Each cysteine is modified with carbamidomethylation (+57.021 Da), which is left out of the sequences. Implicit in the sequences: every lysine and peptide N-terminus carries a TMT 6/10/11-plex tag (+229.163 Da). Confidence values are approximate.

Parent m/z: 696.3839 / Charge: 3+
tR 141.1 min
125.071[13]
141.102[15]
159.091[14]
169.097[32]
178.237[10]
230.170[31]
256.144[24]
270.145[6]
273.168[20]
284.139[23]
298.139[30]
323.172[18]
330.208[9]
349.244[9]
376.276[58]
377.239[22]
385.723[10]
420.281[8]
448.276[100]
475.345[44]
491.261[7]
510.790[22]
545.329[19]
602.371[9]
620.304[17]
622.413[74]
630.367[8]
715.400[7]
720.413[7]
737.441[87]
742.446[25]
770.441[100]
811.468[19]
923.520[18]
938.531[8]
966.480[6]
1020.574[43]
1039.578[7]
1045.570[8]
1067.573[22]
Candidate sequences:
  FAPPQPAEPWN(deam)FVK | 99%
Modifications: deamidation on N11
Formula: C96[13C]8H149N19[15N]2O24
Calculated monoisotopic mass: 2086.1293 Da
Mass error: +0.3 ppm
Explained intensity: 88%
Cleavages seen: 11 of 13
Neutral mass: 2086.130 Da
Fragment ions: 141.10 = internal AP-CO | 159.09 = Imm-W | 169.10 = internal AP | 230.17 = cleaved tag | 256.14 = internal PW-CO | 284.14 = internal PW | 298.14 = internal PAE | 323.17 = internal PPQ | 349.24 = a1 | 376.28 = y1 | 377.24 = b1 | 420.28 = a2 | 448.28 = b2 | 475.35 = y2 | 491.26 = internal PPQPA | 510.79 = y6++ | 545.33 = b3 | 620.30 = internal PPQPAE | 622.41 = y3 | 720.41 = y4-NH3 | 737.44 = y4 | 742.45 = a5 | 770.44 = b5 | 923.52 = y5 | 938.53 = b7 | 1020.57 = y6 | 1039.58 = a8 | 1067.57 = b8

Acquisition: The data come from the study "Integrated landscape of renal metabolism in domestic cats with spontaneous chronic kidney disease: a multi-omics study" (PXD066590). Species sampled: Felis catus. The sample: material: kidney medulla. Proteolytic enzyme: trypsin. Mass spectrometer: Orbitrap Fusion Lumos.